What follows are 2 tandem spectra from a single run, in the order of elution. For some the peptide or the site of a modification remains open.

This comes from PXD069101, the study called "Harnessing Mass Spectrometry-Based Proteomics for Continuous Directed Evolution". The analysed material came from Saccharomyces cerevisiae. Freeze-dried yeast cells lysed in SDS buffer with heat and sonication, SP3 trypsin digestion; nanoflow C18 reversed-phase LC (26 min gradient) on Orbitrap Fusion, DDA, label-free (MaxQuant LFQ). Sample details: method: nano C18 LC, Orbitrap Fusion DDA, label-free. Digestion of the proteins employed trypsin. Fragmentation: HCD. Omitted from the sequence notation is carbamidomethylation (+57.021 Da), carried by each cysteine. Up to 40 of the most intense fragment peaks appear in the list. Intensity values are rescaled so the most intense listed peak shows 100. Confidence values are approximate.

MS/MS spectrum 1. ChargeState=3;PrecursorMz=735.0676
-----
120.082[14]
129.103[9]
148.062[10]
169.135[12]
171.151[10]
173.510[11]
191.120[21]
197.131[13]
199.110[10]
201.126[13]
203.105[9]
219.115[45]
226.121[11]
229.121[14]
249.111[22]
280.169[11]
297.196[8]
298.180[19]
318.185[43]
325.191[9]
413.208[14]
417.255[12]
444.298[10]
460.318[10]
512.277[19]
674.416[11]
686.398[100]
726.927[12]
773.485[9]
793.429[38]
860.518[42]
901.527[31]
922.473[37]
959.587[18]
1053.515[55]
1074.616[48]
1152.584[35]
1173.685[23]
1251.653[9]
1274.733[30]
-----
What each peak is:
m/z 148.062: y(1)+
m/z 249.111: y(2)+
m/z 229.121: b(2)+
m/z 201.126: a(2)+
m/z 120.082: imm. F
Candidate: VETGVIKPGMVVTFAPAGVTTE (0.25)

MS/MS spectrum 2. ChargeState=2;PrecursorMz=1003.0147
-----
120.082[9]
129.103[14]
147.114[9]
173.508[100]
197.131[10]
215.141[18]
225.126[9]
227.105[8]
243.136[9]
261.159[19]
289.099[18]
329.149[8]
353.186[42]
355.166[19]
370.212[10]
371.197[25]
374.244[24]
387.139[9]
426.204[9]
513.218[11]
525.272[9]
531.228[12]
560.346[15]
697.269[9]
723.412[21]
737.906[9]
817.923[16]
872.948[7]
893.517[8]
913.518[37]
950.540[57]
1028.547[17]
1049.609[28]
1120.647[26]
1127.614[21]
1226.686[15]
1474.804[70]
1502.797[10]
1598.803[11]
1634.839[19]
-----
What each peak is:
m/z 147.114: y(1)+
m/z 261.159: y(2)+
m/z 374.244: y(3)+
m/z 560.346: y(5)+
m/z 723.412: y(6)+
m/z 893.517: y(8)+
m/z 950.540: y(9)+
m/z 1049.609: y(10)+
m/z 1120.647: y(11)+
m/z 1474.804: y(14)+
m/z 737.906: y(14)++
m/z 1634.839: y(15)+
m/z 817.923: y(15)++
m/z 243.136: b(2)+
m/z 371.197: b(3)+
m/z 531.228: b(4)+
m/z 129.103: y(1)-H2O+
m/z 872.948: y(16)-H2O++
m/z 225.126: b(2)-H2O+
m/z 353.186: b(3)-H2O+
m/z 513.218: b(4)-H2O+
m/z 215.141: a(2)+
m/z 227.105: int. PE
m/z 289.099: int. QC
m/z 329.149: int. EQA
m/z 355.166: int. PEQ
m/z 387.139: int. CPE
m/z 426.204: int. PEQA
m/z 525.272: int. PEQAV
Candidate: EIQCPEQAVGGIYSVLNK (0.99)
Matched intensity: 69%
Bond coverage: 12 of 17
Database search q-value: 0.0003